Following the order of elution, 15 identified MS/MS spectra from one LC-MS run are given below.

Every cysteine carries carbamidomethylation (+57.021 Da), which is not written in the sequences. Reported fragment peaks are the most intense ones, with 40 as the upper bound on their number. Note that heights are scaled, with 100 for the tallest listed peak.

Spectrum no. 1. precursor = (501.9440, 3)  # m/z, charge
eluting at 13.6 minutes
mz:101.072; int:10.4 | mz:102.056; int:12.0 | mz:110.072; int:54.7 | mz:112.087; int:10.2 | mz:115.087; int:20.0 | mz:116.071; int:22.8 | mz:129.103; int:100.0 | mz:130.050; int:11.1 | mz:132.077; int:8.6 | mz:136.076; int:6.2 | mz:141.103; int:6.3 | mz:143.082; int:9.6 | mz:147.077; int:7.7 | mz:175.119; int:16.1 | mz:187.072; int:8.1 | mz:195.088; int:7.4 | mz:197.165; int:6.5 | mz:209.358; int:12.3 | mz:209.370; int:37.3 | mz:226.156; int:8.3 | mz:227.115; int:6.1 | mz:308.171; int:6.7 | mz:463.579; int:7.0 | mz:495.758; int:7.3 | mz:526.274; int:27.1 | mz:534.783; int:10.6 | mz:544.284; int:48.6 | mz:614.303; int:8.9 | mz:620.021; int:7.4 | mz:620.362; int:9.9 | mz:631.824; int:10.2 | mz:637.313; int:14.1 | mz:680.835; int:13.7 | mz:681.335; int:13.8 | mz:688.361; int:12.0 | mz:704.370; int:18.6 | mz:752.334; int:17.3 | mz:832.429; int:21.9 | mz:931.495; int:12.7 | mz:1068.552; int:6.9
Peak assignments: 110.072 Imm-H | 526.274 y9-NH3++ | 832.429 y7+ | 704.370 y6+ | 931.495 y8+ | 688.361 y12++ | 534.783 y9++ | 101.072 Imm-Q | 112.087 Imm-R-NH3 | 631.824 y11++ | 1068.552 y9+ | 308.171 int LGH | 141.103 b3-H2O++
Peptide: KLGHHVQSSQNRL (99%)

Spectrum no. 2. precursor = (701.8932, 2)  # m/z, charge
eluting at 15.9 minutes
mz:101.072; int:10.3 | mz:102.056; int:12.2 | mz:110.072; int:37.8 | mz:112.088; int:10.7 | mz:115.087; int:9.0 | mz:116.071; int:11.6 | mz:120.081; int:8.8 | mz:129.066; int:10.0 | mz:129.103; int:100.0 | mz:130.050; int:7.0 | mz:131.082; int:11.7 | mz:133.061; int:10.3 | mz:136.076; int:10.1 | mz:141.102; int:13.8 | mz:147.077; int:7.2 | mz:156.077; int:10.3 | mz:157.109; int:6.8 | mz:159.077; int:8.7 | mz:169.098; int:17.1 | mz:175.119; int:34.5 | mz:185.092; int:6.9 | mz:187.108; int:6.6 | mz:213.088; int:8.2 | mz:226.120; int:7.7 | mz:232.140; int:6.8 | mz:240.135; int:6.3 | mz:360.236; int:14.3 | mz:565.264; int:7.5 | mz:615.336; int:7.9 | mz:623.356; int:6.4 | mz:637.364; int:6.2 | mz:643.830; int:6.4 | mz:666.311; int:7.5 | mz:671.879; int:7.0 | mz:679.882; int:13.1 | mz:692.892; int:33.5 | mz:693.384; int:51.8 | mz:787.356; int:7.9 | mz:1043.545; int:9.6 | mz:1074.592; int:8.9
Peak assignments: 693.384 precursor-NH3++ | 175.119 y1+ | 692.892 precursor-H2O++ | 360.236 y3+ | 102.056 Imm-E | 112.088 Imm-R-NH3 | 101.072 Imm-Q | 1043.545 b10+ | 1074.592 y10+ | 157.109 y1-H2O+ | 232.140 y2+
Peptide: ATRTQSVLGEKGR (85%)

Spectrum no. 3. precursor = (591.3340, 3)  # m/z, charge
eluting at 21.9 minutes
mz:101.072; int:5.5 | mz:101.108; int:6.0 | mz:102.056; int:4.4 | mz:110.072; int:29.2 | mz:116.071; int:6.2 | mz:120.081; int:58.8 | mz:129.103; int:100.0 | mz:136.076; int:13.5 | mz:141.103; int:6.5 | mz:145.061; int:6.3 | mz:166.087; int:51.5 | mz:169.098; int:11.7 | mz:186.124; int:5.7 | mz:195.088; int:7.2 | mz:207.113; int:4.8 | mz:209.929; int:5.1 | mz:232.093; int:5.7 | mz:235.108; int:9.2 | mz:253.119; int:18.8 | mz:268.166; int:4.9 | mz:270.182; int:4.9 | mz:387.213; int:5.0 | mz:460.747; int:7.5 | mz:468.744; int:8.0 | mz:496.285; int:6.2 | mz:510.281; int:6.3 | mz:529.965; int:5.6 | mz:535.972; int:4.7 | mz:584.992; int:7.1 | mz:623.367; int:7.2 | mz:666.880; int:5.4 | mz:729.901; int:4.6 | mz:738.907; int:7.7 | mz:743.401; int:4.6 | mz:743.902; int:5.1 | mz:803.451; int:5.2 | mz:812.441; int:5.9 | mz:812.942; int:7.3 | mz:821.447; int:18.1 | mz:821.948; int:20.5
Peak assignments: 120.081 Imm-F | 166.087 y1+ | 110.072 Imm-H | 821.948 y17++ 13C | 253.119 y2+ | 821.447 y17++ | 169.098 b2-NH3+ | 235.108 y2-H2O+ | 812.942 y17-H2O++ 13C | 195.088 int GH | 584.992 precursor-NH3+++ | 145.061 int SG | 101.108 a1+ | 812.441 y17-H2O++ | 186.124 b2+ | 232.093 int SGS | 743.902 y15++ 13C | 270.182 int GVL | 268.166 b3-NH3+ | 743.401 y15++
Peptide: KGVLVRVGNKGHGASGSF selected as M+2 (90%)

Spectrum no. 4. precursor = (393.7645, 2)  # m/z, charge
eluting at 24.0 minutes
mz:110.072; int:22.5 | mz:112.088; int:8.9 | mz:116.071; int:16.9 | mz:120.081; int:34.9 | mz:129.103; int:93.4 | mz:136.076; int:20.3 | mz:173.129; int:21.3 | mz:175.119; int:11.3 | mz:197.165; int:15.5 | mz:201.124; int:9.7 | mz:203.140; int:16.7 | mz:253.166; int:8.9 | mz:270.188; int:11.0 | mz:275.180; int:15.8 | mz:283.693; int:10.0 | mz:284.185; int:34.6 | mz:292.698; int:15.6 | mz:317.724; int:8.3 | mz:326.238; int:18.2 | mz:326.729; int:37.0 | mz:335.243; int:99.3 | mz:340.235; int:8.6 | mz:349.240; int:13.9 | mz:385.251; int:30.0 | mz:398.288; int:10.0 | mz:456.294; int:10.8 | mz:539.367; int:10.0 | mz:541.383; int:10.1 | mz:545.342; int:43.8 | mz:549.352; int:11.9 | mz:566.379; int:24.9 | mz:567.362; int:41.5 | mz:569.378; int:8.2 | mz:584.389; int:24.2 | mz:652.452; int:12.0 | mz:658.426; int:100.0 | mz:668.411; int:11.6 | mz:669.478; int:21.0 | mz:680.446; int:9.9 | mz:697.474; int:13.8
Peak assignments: 658.426 y6+ | 545.342 y5+ | 567.362 b5-NH3+ | 284.185 b5-NH3++ | 385.251 precursor-NH3++ | 566.379 b5-H2O+ | 584.389 b5+ | 173.129 int SL-CO | 669.478 a6+ | 203.140 y2+ | 292.698 b5++ | 349.240 b6++ | 697.474 b6+ | 456.294 int IRVS | 398.288 b3+ | 283.693 b5-H2O++ | 680.446 b6-NH3+ | 201.124 int SL | 112.088 Imm-R-NH3 | 340.235 b6-H2O++
Peptide: KIRVSLA (95%)

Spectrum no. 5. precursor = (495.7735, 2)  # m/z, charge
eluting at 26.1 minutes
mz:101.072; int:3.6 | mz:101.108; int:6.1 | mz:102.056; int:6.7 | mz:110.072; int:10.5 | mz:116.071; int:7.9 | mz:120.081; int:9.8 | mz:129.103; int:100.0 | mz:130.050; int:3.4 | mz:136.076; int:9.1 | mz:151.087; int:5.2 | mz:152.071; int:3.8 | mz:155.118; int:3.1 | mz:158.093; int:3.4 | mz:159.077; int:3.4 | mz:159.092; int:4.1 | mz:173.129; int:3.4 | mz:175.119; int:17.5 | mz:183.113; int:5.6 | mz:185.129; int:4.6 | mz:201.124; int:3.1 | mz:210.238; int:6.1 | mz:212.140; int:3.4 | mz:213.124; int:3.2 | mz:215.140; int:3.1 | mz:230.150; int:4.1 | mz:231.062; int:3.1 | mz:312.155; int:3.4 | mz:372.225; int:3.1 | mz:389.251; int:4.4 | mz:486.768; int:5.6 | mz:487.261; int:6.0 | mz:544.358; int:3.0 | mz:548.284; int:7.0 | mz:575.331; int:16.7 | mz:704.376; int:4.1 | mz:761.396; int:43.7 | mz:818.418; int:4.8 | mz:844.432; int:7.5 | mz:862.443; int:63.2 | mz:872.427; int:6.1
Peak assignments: 862.443 y7+ | 761.396 y6+ | 175.119 y1+ | 575.331 y4+ | 844.432 y7-H2O+ | 102.056 Imm-E | 101.108 a1+ | 487.261 precursor-NH3++ | 486.768 precursor-H2O++ | 389.251 y3+ | 230.150 b2+ | 704.376 y5+ | 159.092 Imm-W | 158.093 y1-NH3+ | 212.140 b2-H2O+ | 159.077 int TG | 213.124 b2-NH3+ | 372.225 y3-NH3+ | 215.140 int TL
Peptide: KTGEWTLR (99%)

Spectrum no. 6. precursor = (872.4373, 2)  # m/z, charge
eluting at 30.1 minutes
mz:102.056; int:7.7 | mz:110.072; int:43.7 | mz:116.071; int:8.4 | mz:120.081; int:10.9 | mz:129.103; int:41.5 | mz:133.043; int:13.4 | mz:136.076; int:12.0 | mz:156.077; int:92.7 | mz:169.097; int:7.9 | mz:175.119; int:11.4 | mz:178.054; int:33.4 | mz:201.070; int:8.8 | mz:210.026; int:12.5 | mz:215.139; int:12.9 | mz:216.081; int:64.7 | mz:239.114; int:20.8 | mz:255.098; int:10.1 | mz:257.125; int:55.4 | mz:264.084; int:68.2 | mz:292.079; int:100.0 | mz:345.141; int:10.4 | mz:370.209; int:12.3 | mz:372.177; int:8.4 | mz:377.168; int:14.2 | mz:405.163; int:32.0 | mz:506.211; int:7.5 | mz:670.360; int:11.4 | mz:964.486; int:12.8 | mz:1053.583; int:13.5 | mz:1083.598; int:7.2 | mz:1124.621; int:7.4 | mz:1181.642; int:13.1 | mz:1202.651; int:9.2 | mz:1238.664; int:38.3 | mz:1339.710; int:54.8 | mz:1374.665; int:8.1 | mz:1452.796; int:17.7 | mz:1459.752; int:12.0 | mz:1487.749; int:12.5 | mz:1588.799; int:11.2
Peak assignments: 292.079 b2+ | 156.077 y1+ | 264.084 a2+ | 257.125 y2+ | 1339.710 y14+ | 110.072 Imm-H | 1238.664 y13+ | 405.163 b3+ | 239.114 y2-H2O+ | 1452.796 y15+ | 377.168 a3+ | 1053.583 y10+ | 133.043 a1+ | 1181.642 y12+ | 215.139 int IT | 1487.749 b15+ | 370.209 y3+ | 1459.752 a15+ | 670.360 y14++ | 1588.799 b16+ | 1374.665 b14+ | 506.211 b4+ | 1124.621 y11+
Peptide: CMITGGANTGRVGVITH (99%)

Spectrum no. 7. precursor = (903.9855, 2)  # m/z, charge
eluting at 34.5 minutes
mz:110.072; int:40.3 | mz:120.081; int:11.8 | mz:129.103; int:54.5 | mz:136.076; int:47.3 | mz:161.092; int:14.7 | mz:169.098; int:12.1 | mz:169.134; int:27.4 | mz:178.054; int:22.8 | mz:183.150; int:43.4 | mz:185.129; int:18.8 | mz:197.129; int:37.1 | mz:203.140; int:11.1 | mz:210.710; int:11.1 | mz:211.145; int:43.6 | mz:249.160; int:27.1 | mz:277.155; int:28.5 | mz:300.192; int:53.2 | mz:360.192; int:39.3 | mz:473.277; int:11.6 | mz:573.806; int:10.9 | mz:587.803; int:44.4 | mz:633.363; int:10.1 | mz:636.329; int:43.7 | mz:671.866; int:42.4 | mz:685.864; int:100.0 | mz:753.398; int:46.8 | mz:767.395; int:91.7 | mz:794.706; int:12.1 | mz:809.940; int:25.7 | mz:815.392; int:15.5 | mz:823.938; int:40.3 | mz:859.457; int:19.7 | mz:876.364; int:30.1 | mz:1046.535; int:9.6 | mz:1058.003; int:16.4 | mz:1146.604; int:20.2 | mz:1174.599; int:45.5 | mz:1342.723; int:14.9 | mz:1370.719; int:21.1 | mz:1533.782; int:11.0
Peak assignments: 685.864 b14++ | 767.395 b15++ | 136.076 Imm-Y | 1174.599 b12+ | 587.803 b12++ | 636.329 b13++ | 823.938 b16++ | 360.192 int PVY | 197.129 int PV | 277.155 int YL | 169.134 int PV-CO | 249.160 int YL-CO | 1370.719 b14+ | 1146.604 a12+ | 859.457 b17++ | 185.129 int LA | 1342.723 a14+ | 161.092 y2+ | 169.098 b2-NH3+ | 473.277 int PVYL | 1533.782 b15+ | 633.363 y6+ | 1046.535 b10+
Peptide: KGNYAERVGAGAPVYLAA (90%)

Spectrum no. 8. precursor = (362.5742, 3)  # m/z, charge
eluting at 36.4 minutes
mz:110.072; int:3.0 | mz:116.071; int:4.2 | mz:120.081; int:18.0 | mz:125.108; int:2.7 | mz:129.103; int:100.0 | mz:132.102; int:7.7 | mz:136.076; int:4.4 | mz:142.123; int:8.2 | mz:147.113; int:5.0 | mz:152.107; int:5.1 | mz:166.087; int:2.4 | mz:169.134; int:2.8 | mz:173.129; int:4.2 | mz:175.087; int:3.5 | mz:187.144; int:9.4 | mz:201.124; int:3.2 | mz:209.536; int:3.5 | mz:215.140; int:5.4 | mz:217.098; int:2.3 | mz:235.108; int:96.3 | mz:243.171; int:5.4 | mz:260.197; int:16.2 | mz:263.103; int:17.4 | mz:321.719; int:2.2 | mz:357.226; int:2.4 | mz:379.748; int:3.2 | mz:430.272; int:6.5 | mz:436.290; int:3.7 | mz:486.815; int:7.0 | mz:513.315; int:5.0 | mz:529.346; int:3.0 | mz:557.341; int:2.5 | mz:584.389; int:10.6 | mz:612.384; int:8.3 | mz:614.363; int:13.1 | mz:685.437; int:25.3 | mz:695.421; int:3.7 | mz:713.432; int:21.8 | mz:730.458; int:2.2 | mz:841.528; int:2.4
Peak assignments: 260.197 y2+ | 187.144 a2+ | 132.102 y1+ | 486.815 y9++ | 243.171 y2-NH3+ | 215.140 b2+ | 436.290 y8++ | 529.346 a5+ | 557.341 b5+
Peptide: LTVRSIGVKL (90%)

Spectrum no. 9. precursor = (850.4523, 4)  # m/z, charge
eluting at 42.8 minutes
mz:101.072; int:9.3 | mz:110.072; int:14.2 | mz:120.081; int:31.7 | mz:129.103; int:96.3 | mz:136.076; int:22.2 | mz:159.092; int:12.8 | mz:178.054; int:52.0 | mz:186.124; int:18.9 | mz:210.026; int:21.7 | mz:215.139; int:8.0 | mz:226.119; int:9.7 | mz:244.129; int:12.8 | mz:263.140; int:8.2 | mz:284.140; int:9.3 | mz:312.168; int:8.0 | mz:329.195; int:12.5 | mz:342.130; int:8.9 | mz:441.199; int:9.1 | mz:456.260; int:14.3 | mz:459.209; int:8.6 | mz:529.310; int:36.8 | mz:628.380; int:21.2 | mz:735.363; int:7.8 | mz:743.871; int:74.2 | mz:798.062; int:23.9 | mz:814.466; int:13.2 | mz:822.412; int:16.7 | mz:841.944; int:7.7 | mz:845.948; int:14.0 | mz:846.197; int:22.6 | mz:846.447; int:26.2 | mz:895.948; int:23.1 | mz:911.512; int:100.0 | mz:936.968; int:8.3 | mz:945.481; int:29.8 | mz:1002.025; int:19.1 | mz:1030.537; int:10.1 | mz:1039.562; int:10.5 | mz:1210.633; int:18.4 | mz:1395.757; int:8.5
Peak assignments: 911.512 y8+ | 529.310 y5+ | 120.081 Imm-F | 945.481 b17++ | 846.447 precursor-NH3++++ 13C2 | 895.948 b16++ | 846.197 precursor-NH3++++ 13C | 628.380 y6+ | 1002.025 b18++ | 186.124 int GK | 1210.633 y11+ | 822.412 b15++ | 456.260 y8++ | 110.072 Imm-H | 845.948 precursor-NH3++++ | 814.466 y7+ | 244.129 b2+ | 159.092 Imm-W | 329.195 y3+ | 1039.562 y9+ | 1030.537 b19++ | 226.119 b2-H2O+ | 284.140 int PW | 101.072 Imm-Q | 1395.757 y13+ | 936.968 b17-NH3++ | 312.168 y3-NH3+
Peptide: KDSLGHTFATRESNVFVIGKGNQPWVSLPRG selected as M+1 (90%)

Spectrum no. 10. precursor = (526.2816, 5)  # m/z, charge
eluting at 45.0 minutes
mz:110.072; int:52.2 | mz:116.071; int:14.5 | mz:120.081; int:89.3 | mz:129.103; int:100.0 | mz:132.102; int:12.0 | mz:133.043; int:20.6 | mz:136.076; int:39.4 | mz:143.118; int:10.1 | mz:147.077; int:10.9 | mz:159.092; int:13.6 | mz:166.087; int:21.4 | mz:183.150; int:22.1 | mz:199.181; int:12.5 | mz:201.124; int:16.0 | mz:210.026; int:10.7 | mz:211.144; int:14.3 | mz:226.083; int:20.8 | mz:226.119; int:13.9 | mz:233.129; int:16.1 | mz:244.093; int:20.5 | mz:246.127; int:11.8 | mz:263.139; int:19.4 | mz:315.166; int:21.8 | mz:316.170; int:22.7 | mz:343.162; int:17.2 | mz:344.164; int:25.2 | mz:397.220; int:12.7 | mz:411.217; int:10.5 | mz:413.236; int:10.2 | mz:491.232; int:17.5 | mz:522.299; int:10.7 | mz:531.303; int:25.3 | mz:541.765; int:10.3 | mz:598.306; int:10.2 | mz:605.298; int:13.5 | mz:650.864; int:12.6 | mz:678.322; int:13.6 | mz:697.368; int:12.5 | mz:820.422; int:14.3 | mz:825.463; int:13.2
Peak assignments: 120.081 Imm-F | 110.072 Imm-H | 531.303 b10++ | 133.043 Imm-C(cam) | 244.093 y3-H2O+ | 820.422 b8+ | 678.322 y12++ | 147.077 y2+ | 522.299 b10-H2O++ | 541.765 y10++ | 598.306 y11++
Peptide: KFASDGTIKIPICIGDREIHLDGA selected as M+1 (90%)

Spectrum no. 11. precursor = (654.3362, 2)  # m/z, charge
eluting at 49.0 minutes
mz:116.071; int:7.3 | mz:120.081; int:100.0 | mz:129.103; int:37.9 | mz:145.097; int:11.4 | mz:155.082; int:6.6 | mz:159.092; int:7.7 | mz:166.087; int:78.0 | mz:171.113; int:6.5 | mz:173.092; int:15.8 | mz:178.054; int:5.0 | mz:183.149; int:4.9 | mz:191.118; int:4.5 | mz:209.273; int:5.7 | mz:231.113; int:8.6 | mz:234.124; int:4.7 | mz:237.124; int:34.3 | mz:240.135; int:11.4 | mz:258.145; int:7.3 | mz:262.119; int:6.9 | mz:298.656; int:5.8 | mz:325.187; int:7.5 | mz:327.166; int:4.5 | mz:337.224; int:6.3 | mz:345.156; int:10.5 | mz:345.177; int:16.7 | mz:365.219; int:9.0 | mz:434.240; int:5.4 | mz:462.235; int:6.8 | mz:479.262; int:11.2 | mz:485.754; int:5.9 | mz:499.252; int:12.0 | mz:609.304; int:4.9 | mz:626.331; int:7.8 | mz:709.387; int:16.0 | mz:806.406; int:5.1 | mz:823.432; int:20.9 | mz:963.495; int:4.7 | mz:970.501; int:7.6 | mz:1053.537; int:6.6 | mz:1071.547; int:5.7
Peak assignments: 120.081 Imm-F | 166.087 y1+ | 237.124 y2+ | 823.432 b8+ | 345.177 b3+ | 709.387 b7+ | 173.092 int TA | 499.252 b5+ | 145.097 int TA-CO | 240.135 b2-H2O+ | 479.262 int PGPLN | 365.219 int PGPL | 626.331 int PGPLNF | 970.501 b9+ | 325.187 int PLN | 258.145 b2+ | 262.119 int NF | 1053.537 b10-H2O+ | 155.082 int PG | 485.754 b9++ | 298.656 b6++ | 1071.547 b10+ | 806.406 b8-NH3+ | 234.124 int NF-CO | 963.495 y9+ | 327.166 b3-H2O+
Peptide: KESPGPLNFTAF (99%)

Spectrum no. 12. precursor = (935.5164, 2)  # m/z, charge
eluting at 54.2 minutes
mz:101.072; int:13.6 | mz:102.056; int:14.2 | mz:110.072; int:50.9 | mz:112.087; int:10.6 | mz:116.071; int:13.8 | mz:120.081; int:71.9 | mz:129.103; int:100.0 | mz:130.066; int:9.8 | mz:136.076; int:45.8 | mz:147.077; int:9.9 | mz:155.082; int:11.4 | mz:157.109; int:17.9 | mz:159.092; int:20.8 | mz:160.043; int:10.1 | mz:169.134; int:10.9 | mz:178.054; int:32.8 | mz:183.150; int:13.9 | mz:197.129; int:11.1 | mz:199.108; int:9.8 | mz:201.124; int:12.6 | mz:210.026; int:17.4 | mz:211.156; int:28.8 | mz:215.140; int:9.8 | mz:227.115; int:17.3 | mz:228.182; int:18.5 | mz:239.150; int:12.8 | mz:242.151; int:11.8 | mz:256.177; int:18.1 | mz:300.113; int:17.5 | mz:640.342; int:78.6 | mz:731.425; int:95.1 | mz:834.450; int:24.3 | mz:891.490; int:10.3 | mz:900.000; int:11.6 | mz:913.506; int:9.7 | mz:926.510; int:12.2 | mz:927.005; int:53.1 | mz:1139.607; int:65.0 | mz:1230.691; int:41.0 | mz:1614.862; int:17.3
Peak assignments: 731.425 y6+ | 640.342 b6+ | 1139.607 b11+ | 927.005 precursor-NH3++ | 1230.691 y11+ | 834.450 b15++ | 228.182 a2+ | 256.177 b2+ | 1614.862 y15+ | 239.150 b2-NH3+ | 926.510 precursor-H2O++ | 197.129 int VP | 169.134 int VP-CO | 112.087 Imm-R-NH3 | 199.108 int PT
Peptide: RVPTADVSVVDLVCRLA (90%)

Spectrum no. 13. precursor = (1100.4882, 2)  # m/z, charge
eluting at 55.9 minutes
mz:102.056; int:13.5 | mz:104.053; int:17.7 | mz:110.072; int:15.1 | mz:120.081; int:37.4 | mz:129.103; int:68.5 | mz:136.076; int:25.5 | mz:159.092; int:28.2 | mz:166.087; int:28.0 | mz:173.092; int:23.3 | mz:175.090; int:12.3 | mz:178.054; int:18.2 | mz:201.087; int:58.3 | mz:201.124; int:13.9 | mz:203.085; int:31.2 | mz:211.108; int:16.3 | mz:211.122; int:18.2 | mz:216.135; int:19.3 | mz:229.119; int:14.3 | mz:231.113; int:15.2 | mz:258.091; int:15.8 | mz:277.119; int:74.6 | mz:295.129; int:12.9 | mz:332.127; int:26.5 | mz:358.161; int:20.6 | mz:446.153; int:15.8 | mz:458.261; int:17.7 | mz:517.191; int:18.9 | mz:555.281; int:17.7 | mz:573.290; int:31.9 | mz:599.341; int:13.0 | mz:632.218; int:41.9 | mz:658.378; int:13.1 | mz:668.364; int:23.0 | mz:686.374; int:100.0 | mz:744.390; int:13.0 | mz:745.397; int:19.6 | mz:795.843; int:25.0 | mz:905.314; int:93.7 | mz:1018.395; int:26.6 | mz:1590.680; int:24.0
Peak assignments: 686.374 b6+ | 277.119 y2-H2O+ | 632.218 int PCGMAD | 120.081 Imm-F | 573.290 b5+ | 166.087 y1+ | 332.127 int MAE | 795.843 b15++ | 1590.680 b15+ | 668.364 b6-H2O+ | 358.161 int LED | 216.135 b2+ | 517.191 int PCGMA | 104.053 Imm-M | 458.261 b4+ | 555.281 b5-H2O+ | 446.153 int PCGM | 102.056 Imm-E | 658.378 a6+ | 295.129 y2+
Peptide: SKLEDIPCGMADSADIMAEF (90%)

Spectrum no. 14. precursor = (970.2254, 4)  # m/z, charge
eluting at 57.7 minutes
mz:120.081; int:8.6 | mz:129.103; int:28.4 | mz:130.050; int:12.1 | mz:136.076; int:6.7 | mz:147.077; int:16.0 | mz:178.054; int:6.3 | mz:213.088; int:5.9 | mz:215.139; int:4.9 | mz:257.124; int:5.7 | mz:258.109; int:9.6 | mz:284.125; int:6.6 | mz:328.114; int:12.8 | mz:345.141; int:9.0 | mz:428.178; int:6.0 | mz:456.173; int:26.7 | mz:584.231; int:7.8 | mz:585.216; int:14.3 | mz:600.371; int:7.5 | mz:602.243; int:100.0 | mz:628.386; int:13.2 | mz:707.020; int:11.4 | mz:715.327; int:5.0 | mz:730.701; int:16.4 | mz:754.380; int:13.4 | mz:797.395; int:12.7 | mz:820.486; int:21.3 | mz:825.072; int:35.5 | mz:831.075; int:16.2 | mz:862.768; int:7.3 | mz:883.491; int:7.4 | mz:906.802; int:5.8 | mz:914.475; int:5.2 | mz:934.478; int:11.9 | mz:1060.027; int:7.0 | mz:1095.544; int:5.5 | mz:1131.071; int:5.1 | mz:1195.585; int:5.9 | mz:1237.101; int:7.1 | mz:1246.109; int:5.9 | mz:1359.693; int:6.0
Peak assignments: 602.243 y5+ | 456.173 int PDDQ | 730.701 b20+++ | 831.075 b23+++ | 147.077 y1+ | 585.216 y5-NH3+ | 754.380 b21+++ | 328.114 int PDD | 797.395 b22+++ | 130.050 y1-NH3+ | 707.020 b19+++ | 258.109 y2-NH3+ | 345.141 int AGES | 584.231 y5-H2O+ | 600.371 b6+ | 883.491 b9+ | 1237.101 b23-H2O++ | 1060.027 b19++ | 136.076 Imm-Y | 284.125 int PAD | 1246.109 b23++ | 1195.585 b22++ | 213.088 int PD | 257.124 y2-H2O+ | 1095.544 b20++ | 1131.071 b21++ | 715.327 y6+ | 215.139 int TL
Peptide: KLATSVPADYRASHDTLYEAAETLLTAGESIPDDQQ selected as M+1 (90%)

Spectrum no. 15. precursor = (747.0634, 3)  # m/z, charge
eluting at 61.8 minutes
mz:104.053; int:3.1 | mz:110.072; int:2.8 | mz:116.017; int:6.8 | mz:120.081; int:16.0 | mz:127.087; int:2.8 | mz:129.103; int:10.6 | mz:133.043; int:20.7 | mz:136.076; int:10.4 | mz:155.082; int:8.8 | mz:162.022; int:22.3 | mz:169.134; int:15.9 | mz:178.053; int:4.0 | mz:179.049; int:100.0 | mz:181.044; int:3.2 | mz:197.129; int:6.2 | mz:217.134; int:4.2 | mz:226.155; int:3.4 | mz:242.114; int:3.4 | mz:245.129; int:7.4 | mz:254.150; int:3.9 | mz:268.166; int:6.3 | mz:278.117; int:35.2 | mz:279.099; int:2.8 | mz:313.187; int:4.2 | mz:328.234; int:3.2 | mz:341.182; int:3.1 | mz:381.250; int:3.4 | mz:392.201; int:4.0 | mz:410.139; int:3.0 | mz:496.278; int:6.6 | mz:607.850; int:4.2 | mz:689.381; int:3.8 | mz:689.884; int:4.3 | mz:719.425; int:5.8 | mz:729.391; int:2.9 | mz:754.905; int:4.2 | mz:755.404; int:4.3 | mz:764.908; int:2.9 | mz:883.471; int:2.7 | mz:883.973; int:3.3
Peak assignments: 179.049 y1+ | 278.117 y2+ | 133.043 Imm-C(cam) | 120.081 Imm-F | 169.134 int PV-CO | 136.076 Imm-Y | 155.082 int PG | 245.129 int PF | 496.278 int PGLID | 268.166 int PGL | 197.129 int PV | 719.425 b6+ | 755.404 b13++ 13C | 689.884 b12++ 13C | 607.850 b11++ | 217.134 int PF-CO | 754.905 b13++ | 254.150 int GPV | 689.381 b12++ | 242.114 int SGP | 226.155 int KP | 381.250 int PGLI | 883.973 b16++ 13C | 328.234 b3+ | 341.182 int SGPV | 104.053 Imm-M | 410.139 int DYM | 127.087 int PG-CO | 279.099 int DY | 883.471 b16++
Peptide: KAKPFFPGLIDYMLSGPVVC (90%)

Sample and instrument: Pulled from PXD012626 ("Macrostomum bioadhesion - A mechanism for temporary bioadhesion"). This one is from Macrostomum lignano. Sample conditions: strain: DV1; material: tail tissue; extract: deglycosylated. The proteins were cleaved with Lys-N. Acquisition details: instrument Q Exactive, fragmentation HCD.